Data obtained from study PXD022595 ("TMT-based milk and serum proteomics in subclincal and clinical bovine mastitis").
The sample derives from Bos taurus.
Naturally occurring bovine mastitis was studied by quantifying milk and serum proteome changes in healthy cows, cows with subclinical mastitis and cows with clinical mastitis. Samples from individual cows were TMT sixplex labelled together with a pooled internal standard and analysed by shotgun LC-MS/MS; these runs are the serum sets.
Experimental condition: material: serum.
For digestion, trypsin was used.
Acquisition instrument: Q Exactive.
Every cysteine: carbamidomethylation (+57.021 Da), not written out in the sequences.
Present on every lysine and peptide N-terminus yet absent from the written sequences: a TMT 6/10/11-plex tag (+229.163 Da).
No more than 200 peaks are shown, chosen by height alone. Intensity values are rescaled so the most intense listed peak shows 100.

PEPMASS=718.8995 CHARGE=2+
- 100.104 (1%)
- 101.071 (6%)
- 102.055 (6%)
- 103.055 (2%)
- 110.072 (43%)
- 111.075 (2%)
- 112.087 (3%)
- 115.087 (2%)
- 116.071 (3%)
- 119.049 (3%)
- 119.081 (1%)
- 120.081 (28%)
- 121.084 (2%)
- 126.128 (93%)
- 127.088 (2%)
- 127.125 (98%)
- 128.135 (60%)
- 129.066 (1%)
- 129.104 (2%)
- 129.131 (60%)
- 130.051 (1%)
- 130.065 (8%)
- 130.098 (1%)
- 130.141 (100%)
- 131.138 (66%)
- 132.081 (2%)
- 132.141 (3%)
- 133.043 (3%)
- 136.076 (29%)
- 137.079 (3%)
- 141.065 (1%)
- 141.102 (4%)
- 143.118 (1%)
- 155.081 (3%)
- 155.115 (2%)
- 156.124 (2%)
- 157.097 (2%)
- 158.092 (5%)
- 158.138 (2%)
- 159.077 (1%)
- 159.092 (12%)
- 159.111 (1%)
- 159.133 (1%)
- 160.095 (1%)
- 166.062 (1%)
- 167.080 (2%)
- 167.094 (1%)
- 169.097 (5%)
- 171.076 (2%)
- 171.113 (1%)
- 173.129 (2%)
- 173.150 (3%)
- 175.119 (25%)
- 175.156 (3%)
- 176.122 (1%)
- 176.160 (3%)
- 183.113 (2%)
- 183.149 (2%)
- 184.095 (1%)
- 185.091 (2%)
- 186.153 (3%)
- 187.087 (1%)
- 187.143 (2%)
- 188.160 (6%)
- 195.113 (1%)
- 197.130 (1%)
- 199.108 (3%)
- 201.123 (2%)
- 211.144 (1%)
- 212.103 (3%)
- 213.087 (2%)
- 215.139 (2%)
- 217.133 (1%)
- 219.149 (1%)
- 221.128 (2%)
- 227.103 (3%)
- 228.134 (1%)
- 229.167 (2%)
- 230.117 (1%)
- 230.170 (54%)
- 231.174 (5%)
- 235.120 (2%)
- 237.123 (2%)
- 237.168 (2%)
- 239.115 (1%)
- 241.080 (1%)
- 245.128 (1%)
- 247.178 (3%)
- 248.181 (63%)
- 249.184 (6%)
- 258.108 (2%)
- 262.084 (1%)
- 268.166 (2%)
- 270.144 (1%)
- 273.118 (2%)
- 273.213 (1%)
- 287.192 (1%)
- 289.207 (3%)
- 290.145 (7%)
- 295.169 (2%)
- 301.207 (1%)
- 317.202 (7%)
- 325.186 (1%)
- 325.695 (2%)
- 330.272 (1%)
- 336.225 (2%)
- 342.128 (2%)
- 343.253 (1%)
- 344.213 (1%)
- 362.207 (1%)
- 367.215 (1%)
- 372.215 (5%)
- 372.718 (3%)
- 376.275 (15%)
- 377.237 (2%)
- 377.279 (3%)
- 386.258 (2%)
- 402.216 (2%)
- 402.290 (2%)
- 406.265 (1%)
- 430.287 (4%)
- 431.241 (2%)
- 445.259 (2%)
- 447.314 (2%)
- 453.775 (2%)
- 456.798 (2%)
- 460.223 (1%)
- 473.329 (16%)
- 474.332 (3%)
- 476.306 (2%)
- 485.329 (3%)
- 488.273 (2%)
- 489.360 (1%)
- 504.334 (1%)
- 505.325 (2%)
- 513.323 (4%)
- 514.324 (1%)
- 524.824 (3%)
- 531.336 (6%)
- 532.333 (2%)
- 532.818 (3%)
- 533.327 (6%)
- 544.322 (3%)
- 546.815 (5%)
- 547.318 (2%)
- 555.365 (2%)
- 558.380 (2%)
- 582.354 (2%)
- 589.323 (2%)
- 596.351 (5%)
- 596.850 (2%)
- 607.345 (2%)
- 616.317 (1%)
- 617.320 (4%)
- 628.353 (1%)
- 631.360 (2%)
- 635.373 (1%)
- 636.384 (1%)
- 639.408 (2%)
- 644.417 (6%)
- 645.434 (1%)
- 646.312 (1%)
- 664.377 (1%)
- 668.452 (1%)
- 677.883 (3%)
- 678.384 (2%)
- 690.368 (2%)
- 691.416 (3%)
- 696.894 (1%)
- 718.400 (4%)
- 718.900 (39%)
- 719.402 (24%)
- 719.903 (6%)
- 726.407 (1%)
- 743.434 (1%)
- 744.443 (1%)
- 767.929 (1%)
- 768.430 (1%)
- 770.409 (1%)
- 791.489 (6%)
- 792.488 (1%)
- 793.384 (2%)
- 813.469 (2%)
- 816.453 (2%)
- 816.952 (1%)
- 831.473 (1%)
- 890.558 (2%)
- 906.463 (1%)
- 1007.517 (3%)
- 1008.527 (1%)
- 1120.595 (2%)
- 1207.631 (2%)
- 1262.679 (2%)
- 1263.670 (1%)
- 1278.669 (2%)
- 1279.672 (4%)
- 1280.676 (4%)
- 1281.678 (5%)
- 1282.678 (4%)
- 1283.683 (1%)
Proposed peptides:
1. SITLFVQEDR, very high
Elemental formula: C61[13C]4H106N15[15N]O20; Calculated mass: 1435.7874 Da; Error: -2.0 ppm; Bonds covered: 8 of 9; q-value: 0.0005; Order not shown by the fragments: Q7-E8
Explained peaks:
101.071 → imm Q
102.055 → imm E
112.087 → imm R-NH3
120.081 → imm F
121.084 → imm F M+1
126.128 → tag reporter
127.125 → tag reporter
128.135 → tag reporter
129.131 → tag reporter
130.141 → tag reporter
131.138 → tag reporter
132.141 → tag reporter M+1
158.092 → y1-NH3
175.119 → y1
176.122 → y1 M+1
230.170 → intact tag
231.174 → intact tag M+1
273.118 → y2-NH3
289.207 → a1
290.145 → y2
317.202 → b1
362.207 → int TLF
402.290 → a2
430.287 → b2
513.323 → b3-H2O
514.324 → b3-H2O M+1
531.336 → b3
644.417 → b4
646.312 → y5
718.900 → precursor++
719.402 → precursor++ M+1
719.903 → precursor++ M+2
791.489 → b5
792.488 → b5 M+1
793.384 → y6
890.558 → b6
906.463 → y7
1007.517 → y8
1008.527 → y8 M+1
1120.595 → y9
1262.679 → b9